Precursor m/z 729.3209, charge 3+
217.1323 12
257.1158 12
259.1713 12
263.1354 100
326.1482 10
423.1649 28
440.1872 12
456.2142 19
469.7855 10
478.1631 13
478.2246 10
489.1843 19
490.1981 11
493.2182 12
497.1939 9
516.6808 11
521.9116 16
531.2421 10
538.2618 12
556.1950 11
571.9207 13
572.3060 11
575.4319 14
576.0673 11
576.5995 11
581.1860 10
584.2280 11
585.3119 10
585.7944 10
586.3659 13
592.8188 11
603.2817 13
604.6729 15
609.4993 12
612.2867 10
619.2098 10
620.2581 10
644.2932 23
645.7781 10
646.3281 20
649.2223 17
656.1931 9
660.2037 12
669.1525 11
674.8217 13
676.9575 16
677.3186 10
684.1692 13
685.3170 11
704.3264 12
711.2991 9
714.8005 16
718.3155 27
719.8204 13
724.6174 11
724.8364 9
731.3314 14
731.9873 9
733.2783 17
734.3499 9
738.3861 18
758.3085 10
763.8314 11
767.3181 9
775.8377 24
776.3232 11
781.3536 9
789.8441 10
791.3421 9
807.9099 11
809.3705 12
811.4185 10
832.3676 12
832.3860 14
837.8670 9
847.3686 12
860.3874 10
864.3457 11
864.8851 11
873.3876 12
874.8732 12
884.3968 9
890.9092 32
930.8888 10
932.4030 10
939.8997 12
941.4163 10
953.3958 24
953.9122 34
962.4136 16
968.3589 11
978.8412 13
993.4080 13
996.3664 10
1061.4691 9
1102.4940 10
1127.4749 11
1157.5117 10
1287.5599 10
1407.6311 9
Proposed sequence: VYC[+57.0215]PEETGGTKDVQVTDC[+57.0215]K (confidence 30%); else anything else (confidence 70%)
Neutral mass: 2184.941 Da
Peak assignments:
b2	263.1354
b3	423.1649
y9-NH3²⁺	538.2618
b15²⁺	832.3860
y16-H2O²⁺	873.3876
y17-H2O²⁺	953.3958
y17-NH3²⁺	953.9122
y17²⁺	962.4136

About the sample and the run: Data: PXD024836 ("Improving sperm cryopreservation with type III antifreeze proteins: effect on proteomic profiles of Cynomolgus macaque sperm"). Recorded for this sample: organism: Macaca fascicularis; material: sperm. Proteins were digested with trypsin. The experiment used timsTOF Pro as its mass spectrometer.